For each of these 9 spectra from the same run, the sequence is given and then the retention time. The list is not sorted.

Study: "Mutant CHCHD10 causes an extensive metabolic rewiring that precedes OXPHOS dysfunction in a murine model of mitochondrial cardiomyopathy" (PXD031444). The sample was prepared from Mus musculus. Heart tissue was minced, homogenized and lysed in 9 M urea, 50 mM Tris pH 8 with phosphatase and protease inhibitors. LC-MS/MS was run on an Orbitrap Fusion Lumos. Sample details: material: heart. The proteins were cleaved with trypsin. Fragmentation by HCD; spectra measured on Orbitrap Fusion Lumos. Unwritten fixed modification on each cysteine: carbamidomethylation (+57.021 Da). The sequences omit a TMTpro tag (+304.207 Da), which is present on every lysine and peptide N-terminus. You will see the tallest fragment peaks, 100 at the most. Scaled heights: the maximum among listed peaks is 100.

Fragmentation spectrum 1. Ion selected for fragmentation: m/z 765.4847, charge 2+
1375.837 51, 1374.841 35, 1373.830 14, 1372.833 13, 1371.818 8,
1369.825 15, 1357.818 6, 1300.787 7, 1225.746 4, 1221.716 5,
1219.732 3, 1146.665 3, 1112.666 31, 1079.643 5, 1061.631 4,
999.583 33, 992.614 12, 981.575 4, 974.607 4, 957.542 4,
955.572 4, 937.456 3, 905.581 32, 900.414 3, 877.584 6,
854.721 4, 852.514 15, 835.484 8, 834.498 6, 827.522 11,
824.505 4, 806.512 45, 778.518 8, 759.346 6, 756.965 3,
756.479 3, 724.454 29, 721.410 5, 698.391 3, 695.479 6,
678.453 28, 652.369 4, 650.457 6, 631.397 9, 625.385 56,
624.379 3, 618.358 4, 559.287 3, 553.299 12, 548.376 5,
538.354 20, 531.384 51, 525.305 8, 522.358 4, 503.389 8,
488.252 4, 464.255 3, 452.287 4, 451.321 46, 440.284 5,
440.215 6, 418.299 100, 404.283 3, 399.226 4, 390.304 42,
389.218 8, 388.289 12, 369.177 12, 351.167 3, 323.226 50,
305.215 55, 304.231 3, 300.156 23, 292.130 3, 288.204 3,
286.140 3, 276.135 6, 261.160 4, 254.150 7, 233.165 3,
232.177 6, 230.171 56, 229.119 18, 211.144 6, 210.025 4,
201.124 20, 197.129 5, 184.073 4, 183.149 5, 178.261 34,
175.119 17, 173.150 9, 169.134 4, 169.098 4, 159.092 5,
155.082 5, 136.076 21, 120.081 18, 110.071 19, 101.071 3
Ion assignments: 101.07 imm. Q | 120.08 imm. F | 233.17 int(IF-CO) | 261.16 int(IF) | 276.14 int(FQ) | 305.22 tag ion | 389.22 int(IFQ) | 390.30 a1 | 418.30 b1 | 451.32 y1 | 503.39 a2 | 531.38 b2 | 538.35 y2 | 625.39 y3 | 650.46 a3 | 678.45 b3 | 724.45 y4 | 756.48 precursor-H2O^2+ | 756.97 precursor-NH3^2+ | 778.52 a4 | 806.51 b4 | 834.50 y5-H2O | 835.48 y5-NH3 | 852.51 y5 | 877.58 a5 | 905.58 b5 | 974.61 b6-H2O | 981.58 y6-H2O | 992.61 b6 | 999.58 y6 | 1061.63 b7-H2O | 1079.64 b7 | 1112.67 y7
Rank 1: IIFQVSSK, probability 0.99
Elution time: 69.9 minutes

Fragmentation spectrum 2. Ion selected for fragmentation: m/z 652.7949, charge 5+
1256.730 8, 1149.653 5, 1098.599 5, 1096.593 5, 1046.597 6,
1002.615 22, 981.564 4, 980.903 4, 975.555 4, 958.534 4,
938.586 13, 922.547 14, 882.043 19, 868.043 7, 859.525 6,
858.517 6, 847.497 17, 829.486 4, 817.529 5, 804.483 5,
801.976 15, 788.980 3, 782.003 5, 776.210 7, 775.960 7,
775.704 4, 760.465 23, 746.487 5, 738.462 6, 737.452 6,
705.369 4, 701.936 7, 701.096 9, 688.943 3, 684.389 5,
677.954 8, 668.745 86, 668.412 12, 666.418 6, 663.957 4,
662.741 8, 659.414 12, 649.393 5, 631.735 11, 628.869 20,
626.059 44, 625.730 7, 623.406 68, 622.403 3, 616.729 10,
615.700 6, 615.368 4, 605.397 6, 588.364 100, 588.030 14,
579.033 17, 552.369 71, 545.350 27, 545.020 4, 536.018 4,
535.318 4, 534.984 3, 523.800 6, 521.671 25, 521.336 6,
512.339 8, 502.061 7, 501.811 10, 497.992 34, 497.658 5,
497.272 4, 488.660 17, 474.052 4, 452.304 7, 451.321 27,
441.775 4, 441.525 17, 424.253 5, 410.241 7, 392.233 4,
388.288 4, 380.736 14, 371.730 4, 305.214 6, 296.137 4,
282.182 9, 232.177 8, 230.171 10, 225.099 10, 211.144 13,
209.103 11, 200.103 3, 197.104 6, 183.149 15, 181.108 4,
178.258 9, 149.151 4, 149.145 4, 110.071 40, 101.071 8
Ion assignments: 101.07 imm. Q | 110.07 imm. H | 181.11 int(HA-CO) | 183.15 int(PL-CO) | 197.10 int(SH-CO) | 200.10 int(AQ) | 209.10 int(HA) | 211.14 int(PL) | 225.10 int(SH) | 282.18 int(PLA) | 296.14 int(SHA) | 305.21 tag ion | 371.73 y4-H2O^2+ | 380.74 y4^2+ | 410.24 int(QPLA) | 424.25 y5^2+ | 451.32 y1 | 452.30 b4^3+ | 497.27 int(PLAQS) | 497.99 b5^3+ | 521.67 b6^3+ | 523.80 y7^2+ | 545.35 b7^3+ | 552.37 y2 | 588.36 b8^3+ | 605.40 y3-H2O | 623.41 y3 | 626.06 b9^3+ | 628.87 y9^2+ | 649.39 precursor-NH3^5+ | 668.75 b10^3+ | 677.95 b4^2+ | 684.39 y10-NH3^2+ | 701.10 b11^3+ | 746.49 b5^2+ | 760.47 y4 | 782.00 b6^2+ | 817.53 b7^2+ | 829.49 y5-H2O | 847.50 y5 | 882.04 b8^2+ | 938.59 b9^2+ | 958.53 y6-NH3 | 975.56 y6 | 1002.62 b10^2+ | 1046.60 y7 | 1256.73 y9
Rank 1: KKGQHAAEIQPLAQSHATK, probability 0.99
Elution time: 24.9 minutes

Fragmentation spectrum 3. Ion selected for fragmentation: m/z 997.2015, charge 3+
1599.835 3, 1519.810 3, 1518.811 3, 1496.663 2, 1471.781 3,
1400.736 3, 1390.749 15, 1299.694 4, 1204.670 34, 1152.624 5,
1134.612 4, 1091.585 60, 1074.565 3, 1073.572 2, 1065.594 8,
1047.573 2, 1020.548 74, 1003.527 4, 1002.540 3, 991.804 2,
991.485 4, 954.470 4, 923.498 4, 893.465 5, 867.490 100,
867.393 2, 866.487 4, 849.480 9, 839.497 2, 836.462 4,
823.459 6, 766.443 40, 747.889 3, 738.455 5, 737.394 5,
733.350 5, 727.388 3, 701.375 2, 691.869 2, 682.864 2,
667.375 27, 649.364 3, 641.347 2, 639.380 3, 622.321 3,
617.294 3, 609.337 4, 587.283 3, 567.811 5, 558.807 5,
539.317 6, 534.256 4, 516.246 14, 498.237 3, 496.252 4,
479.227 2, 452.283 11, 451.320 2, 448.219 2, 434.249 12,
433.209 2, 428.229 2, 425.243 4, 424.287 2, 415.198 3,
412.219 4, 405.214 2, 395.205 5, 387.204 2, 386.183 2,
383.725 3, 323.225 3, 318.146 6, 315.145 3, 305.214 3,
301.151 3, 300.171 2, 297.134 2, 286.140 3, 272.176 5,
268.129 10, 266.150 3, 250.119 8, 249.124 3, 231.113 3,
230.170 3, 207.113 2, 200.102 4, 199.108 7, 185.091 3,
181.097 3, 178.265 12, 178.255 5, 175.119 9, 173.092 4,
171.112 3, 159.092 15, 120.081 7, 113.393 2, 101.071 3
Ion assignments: 101.07 imm. Q | 120.08 imm. F | 159.09 imm. W | 171.11 int(TP-CO) | 173.09 int(TA) | 175.12 y1 | 181.10 int(TP-H2O) | 185.09 int(PS) | 199.11 int(TP) | 200.10 int(AQ) | 231.11 int(FT-H2O) | 249.12 int(FT) | 268.13 int(PTS-H2O) | 272.18 int(WI-CO) | 286.14 int(PTS) | 300.17 int(WI) | 301.15 int(TAQ) | 305.21 tag ion | 315.15 int(QW) | 386.18 int(AQW) | 395.21 y3 | 412.22 int(PSVQ) | 424.29 a1 | 428.23 int(QWI) | 433.21 int(PTSF) | 448.22 int(FTAQ) | 452.28 b1 | 479.23 y4-NH3 | 496.25 y4 | 534.26 int(PTSFT) | 539.32 b2 | 609.34 y5 | 639.38 a3 | 649.36 b3-H2O | 667.38 b3 | 737.39 y6 | 766.44 b4 | 836.46 y7 | 839.50 a5 | 849.48 b5-H2O | 867.49 b5 | 923.50 y8 | 1002.54 y9-H2O | 1003.53 y9-NH3 | 1020.55 y9 | 1047.57 b7-H2O | 1065.59 b7 | 1073.57 y10-H2O | 1074.57 y10-NH3 | 1091.59 y10 | 1134.61 b8-H2O | 1152.62 b8 | 1204.67 y11 | 1299.69 b9 | 1390.75 y12 | 1400.74 b10 | 1471.78 b11 | 1518.81 y13 | 1519.81 y13 M+1 | 1599.84 b12
Rank 1: FSQVTPTSFTAQWIAPSVQLTGYR, probability 0.99
Elution time: 104.6 minutes

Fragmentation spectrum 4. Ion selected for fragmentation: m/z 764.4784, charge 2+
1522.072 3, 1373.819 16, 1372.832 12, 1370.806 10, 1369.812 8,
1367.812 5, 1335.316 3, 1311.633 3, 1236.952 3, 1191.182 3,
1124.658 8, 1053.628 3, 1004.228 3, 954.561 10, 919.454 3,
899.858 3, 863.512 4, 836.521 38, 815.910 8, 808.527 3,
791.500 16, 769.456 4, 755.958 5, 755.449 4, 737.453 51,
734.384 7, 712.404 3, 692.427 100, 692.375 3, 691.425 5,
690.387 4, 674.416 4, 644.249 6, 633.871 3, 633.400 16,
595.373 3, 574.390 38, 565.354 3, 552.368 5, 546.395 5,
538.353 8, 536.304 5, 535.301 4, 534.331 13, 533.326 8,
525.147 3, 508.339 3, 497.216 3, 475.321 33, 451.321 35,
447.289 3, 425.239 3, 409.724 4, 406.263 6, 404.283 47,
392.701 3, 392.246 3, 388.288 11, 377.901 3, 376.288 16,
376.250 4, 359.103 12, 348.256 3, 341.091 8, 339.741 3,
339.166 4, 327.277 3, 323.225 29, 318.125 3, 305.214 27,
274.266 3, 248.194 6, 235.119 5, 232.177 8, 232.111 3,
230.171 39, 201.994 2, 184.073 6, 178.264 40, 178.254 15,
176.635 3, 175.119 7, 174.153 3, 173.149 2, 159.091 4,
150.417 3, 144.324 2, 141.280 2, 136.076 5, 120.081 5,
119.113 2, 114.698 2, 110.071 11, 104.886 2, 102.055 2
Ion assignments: 136.08 imm. Y | 305.21 tag ion | 376.29 a1 | 404.28 b1 | 451.32 y1 | 475.32 b2 | 538.35 y2 | 546.40 a3 | 574.39 b3 | 595.37 y3 | 674.42 y4-H2O | 692.43 y4 | 737.45 b4 | 755.96 precursor-NH3^2+ | 791.50 y5 | 808.53 a5 | 836.52 b5 | 954.56 y6 | 1053.63 y7 | 1124.66 y8
Rank 1: VAVYVPGSK, probability 0.99
Elution time: 54.7 minutes

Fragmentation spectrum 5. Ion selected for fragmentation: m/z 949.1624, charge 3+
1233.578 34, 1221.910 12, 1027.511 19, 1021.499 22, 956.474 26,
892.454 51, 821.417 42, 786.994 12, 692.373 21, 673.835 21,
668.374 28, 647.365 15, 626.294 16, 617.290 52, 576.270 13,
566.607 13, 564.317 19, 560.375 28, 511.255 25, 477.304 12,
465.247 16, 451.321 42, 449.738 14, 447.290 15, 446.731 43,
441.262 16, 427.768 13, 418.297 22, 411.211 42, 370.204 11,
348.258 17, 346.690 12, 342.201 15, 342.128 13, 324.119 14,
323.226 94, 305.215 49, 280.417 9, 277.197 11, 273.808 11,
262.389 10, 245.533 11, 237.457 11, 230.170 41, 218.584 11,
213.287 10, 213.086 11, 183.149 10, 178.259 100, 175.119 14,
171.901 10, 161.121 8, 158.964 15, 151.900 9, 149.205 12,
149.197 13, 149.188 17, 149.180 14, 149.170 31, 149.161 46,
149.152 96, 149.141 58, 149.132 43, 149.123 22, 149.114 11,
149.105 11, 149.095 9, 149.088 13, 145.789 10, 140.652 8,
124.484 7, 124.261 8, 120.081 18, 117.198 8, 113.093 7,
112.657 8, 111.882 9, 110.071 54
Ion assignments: 305.22 tag ion | 451.32 y1 | 465.25 b1 | 564.32 b2 | 668.37 y3 | 692.37 b3 | 821.42 b4 | 892.45 b5 | 956.47 y6 | 1021.50 b6 | 1027.51 y7 | 1233.58 b8-H2O
Rank 1: CVQEAEETLLIDIASNSGCK, probability 0.99
Elution time: 102.6 minutes

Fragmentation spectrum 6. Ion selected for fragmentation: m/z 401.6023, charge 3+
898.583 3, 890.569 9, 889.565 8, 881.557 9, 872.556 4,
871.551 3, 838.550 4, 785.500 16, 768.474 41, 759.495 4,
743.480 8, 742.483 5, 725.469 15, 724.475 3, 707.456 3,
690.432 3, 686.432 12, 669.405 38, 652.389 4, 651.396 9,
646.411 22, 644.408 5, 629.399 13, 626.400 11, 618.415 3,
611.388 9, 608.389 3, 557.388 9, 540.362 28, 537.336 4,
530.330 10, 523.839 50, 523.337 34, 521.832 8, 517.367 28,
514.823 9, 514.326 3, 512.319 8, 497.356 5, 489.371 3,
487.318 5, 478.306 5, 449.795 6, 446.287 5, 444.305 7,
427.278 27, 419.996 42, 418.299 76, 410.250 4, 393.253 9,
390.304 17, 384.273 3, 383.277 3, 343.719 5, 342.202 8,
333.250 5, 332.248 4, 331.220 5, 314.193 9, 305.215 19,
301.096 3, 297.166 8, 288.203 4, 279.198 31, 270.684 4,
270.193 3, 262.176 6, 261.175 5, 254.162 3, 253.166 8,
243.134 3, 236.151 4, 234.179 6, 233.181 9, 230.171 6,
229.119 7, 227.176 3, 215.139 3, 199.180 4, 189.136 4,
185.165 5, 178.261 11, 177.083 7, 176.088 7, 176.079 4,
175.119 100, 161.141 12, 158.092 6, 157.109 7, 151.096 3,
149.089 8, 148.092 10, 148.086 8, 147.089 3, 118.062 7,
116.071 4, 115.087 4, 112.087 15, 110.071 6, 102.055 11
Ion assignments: 102.06 imm. E | 112.09 imm. R-NH3 | 157.11 y1-H2O | 158.09 y1-NH3 | 175.12 y1 | 199.18 int(LL-CO) | 215.14 int(EL-CO) | 227.18 int(LL) | 229.12 int(VE) | 243.13 int(EL) | 270.19 int(LR) | 270.68 y4-NH3^2+ | 279.20 y4^2+ | 305.22 tag ion | 314.19 y2-NH3 | 331.22 y2 | 342.20 int(VEL) | 343.72 y5^2+ | 383.28 int(LLR) | 390.30 a1 | 393.25 y6^2+ | 418.30 b1 | 427.28 y3-NH3 | 444.31 y3 | 489.37 a2 | 512.32 int(ELLR) | 517.37 b2 | 540.36 y4-NH3 | 557.39 y4 | 618.42 a3 | 646.41 b3 | 669.41 y5-NH3 | 686.43 y5 | 759.50 b4 | 768.47 y6-NH3 | 785.50 y6
Rank 1: LVELLRR, probability 0.99
Elution time: 58.8 minutes

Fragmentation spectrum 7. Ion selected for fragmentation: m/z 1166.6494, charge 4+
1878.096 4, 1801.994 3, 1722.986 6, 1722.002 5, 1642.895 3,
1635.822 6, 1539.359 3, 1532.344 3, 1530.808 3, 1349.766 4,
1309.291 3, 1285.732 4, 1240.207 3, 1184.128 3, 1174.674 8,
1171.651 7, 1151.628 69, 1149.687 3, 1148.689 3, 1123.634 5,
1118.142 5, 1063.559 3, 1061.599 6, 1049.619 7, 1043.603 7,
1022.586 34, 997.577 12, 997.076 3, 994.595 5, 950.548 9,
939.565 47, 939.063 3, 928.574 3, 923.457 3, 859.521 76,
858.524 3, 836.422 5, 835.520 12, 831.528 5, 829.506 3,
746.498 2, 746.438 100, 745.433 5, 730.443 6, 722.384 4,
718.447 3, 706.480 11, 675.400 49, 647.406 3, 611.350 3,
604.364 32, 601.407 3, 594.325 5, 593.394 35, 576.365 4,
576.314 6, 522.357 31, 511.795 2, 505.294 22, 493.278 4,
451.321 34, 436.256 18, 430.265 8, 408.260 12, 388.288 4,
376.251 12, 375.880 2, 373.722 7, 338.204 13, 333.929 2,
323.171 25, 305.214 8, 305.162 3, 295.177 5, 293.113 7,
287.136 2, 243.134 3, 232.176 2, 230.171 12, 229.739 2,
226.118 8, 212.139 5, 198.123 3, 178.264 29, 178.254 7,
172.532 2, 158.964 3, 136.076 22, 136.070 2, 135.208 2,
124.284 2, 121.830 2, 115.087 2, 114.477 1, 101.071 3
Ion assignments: 101.07 imm. Q | 136.08 imm. Y | 198.12 int(PQ-CO) | 226.12 int(PQ) | 243.13 int(LE) | 287.14 int(GTQ) | 293.11 int(YE) | 305.21 tag ion | 323.17 int(PPQ) | 376.25 b1 | 436.26 int(PPQI) | 451.32 y1 | 493.28 int(PPQIG) | 505.29 b2 | 522.36 y2 | 576.37 a3 | 593.39 y3 | 594.33 int(PPQIGT) | 604.36 b3 | 647.41 a4 | 675.40 b4 | 706.48 y4 | 718.45 a5 | 730.44 int(PKAE) | 746.44 b5 | 829.51 int(PKAEV) | 831.53 a6 | 835.52 y5 | 859.52 b6 | 928.57 int(PKAEVV) | 939.57 y12^2+ | 950.55 y6 | 994.60 a7 | 997.08 y13^2+ | 1022.59 b7 | 1049.62 y7 | 1061.60 y14^2+ | 1118.14 y15^2+ | 1123.63 a8 | 1148.69 y8 | 1149.69 y8 M+1 | 1151.63 b8 | 1171.65 y27^3+ | 1174.67 y16^2+ | 1539.36 y23^2+
Rank 1: AEVAAIYEPPQIGTQNSLELLEDPKAEVVDEIAAK, probability 0.99
Elution time: 110.1 minutes

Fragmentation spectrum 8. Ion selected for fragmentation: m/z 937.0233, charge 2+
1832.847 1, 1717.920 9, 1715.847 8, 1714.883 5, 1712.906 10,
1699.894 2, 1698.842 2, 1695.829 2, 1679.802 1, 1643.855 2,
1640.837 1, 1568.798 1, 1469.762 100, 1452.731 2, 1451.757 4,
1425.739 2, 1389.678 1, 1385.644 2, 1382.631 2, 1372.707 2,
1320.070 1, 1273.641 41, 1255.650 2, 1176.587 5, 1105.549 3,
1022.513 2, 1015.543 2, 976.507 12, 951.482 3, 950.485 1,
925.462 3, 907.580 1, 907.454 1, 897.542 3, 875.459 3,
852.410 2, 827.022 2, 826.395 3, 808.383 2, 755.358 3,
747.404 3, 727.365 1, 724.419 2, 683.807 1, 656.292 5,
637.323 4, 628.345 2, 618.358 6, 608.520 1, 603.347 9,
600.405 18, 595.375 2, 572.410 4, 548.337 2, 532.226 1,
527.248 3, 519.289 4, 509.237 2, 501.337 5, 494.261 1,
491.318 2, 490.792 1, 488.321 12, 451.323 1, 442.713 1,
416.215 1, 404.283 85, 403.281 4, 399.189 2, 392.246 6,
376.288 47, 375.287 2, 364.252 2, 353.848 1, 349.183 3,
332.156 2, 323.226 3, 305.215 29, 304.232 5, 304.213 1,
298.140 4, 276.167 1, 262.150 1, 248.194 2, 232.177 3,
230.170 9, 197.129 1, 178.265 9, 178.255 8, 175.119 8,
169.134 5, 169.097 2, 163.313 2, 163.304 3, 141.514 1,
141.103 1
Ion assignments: 141.10 int(PA-CO) | 169.10 int(PA) | 169.13 int(PV-CO) | 175.12 y1 | 197.13 int(PV) | 262.15 y2 | 298.14 int(PAE) | 305.22 tag ion | 332.16 y3-NH3 | 349.18 y3 | 376.29 a1 | 399.19 int(PAET) | 404.28 b1 | 494.26 int(PVPAE) | 501.34 b2 | 519.29 y5 | 527.25 int(PAETQ) | 572.41 a3 | 600.41 b3 | 618.36 y6 | 637.32 y12^2+ | 656.29 int(PAETQE) | 747.40 y7 | 875.46 y8 | 897.54 b6 | 976.51 y9 | 1105.55 y10 | 1176.59 y11 | 1273.64 y12 | 1372.71 y13 | 1451.76 y14-H2O | 1452.73 y14-NH3 | 1469.76 y14
Rank 1: VPVPAETQEVAVSSR, probability 0.99
Elution time: 48.3 minutes

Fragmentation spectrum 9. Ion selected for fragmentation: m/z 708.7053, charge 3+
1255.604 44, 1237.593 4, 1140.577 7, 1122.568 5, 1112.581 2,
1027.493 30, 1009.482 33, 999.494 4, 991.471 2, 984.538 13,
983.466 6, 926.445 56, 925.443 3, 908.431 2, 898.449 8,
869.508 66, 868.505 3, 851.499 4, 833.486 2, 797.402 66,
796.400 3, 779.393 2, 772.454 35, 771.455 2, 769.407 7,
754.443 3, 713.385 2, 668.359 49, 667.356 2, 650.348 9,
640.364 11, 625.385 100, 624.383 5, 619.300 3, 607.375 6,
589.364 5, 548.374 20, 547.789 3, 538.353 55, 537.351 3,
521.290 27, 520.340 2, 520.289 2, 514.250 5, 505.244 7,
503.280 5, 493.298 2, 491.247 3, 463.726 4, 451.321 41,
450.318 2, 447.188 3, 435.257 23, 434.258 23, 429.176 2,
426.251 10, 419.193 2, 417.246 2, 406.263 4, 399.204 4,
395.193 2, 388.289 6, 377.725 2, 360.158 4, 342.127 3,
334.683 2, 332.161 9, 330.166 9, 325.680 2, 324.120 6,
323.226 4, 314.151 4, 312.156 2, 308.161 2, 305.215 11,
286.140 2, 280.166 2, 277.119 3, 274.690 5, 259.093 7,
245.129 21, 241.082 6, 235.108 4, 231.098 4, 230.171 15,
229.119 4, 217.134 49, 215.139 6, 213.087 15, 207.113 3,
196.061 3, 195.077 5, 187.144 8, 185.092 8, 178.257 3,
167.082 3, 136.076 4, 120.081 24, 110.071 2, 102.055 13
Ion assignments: 102.06 imm. E | 120.08 imm. F | 185.09 int(DP-CO) | 187.14 int(TL-CO) | 207.11 int(SF-CO) | 213.09 int(DP) | 215.14 int(TL) | 217.13 int(PF-CO) | 229.12 int(LD) | 231.10 int(ET) | 235.11 int(SF) | 241.08 int(EE-H2O) | 245.13 int(PF) | 259.09 int(EE) | 277.12 int(FE) | 305.22 tag ion | 312.16 int(TLD-H2O) | 314.15 int(PFS-H2O) | 330.17 int(TLD) | 332.16 int(PFS) | 360.16 int(DPF) | 377.73 y4-H2O^2+ | 406.26 a1 | 419.19 int(PFSS) | 426.25 y5-H2O^2+ | 434.26 b1 | 435.26 y5^2+ | 447.19 int(DPFS) | 451.32 y1 | 493.30 a2 | 503.28 b2-H2O | 520.34 y2-H2O | 521.29 b2 | 538.35 y2 | 607.38 y3-H2O | 625.39 y3 | 640.36 a3 | 650.35 b3-H2O | 668.36 b3 | 754.44 y4-H2O | 769.41 a4 | 772.45 y4 | 779.39 b4-H2O | 797.40 b4 | 851.50 y5-H2O | 869.51 y5 | 898.45 a5 | 908.43 b5-H2O | 926.45 b5 | 984.54 y6 | 999.49 a6 | 1009.48 b6-H2O | 1027.49 b6 | 1112.58 a7 | 1122.57 b7-H2O | 1140.58 b7 | 1237.59 b8-H2O | 1255.60 b8
Rank 1: ESFEETLDPFSSK, probability 0.99
Elution time: 80.0 minutes